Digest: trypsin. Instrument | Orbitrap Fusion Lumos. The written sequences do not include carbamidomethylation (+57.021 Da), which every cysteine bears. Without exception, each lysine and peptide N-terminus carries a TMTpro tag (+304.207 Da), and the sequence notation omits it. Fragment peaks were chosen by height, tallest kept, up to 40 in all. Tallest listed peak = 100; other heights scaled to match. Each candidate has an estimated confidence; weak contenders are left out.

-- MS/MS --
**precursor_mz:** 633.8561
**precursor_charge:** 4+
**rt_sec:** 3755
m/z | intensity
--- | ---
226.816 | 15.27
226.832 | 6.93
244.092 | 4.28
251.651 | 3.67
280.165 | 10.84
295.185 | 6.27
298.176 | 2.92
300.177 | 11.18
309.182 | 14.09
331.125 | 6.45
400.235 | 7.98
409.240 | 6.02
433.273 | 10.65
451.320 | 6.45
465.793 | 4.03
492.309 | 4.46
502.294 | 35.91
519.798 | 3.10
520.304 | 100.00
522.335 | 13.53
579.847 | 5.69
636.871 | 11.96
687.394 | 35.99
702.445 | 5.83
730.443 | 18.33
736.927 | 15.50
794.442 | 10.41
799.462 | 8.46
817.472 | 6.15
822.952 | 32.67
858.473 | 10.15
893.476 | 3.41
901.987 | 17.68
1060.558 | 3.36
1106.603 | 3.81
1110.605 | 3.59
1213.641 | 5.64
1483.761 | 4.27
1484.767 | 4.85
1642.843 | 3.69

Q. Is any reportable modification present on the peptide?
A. No modifications to list.

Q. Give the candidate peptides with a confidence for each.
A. GASPLSAGDVTNDLSHVRK
Match confidence: 99%

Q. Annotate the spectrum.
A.
| m/z | ion |
|---|---|
| 244.092 | int(AGD) |
| 280.165 | int(SPL-18) |
| 298.176 | int(SPL) |
| 331.125 | int(TND) |
| 433.273 | b2 |
| 451.320 | y1 |
| 465.793 | y5^2+ |
| 492.309 | a3 |
| 502.294 | b3-18 |
| 520.304 | b3 |
| 522.335 | y6^2+ |
| 579.847 | y7^2+ |
| 636.871 | y8^2+ |
| 687.394 | y9^2+ |
| 702.445 | a5 |
| 730.443 | b5 |
| 736.927 | y10^2+ |
| 794.442 | y11^2+ |
| 799.462 | b6-18 |
| 817.472 | b6 |
| 822.952 | y12^2+ |
| 858.473 | y13^2+ |
| 893.476 | y14-17^2+ |
| 901.987 | y14^2+ |
| 1060.558 | b9 |

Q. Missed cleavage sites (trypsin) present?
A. 1, C-terminal to R18.

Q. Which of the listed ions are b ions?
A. b2, b3, b5, b6 and b9.